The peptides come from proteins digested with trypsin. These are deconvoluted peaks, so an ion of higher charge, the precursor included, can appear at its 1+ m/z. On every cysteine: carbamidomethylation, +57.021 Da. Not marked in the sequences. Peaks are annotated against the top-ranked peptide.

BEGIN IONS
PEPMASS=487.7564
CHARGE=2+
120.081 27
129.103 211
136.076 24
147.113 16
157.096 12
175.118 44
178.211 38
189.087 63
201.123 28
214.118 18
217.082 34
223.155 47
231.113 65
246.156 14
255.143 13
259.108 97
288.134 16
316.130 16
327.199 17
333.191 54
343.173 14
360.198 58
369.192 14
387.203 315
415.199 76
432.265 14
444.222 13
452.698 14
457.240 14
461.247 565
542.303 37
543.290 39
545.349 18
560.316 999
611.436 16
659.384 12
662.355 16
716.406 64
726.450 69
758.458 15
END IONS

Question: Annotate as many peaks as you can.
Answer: 120.081 imm F | 129.103 int(GV-CO) | 157.096 int(GV) | 175.118 y1 | 201.123 int(VT) | 231.113 a2 | 246.156 y2 | 259.108 b2 | 288.134 a3 | 316.130 b3 | 343.173 y3-NH3 | 360.198 y3 | 387.203 a4 | 415.199 b4 | 444.222 y4-NH3 | 461.247 y4 | 542.303 y5-H2O | 543.290 y5-NH3 | 560.316 y5 | 659.384 y6 | 716.406 y7

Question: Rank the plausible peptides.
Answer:
1. [Gln->pyro-Glu]-QFGVVTNAR (prob. 99%)

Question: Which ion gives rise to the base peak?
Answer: At m/z 560.316: y5, corresponding to the last 5 residues (VTNAR), charge 1+.

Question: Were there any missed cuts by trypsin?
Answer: The peptide contains none.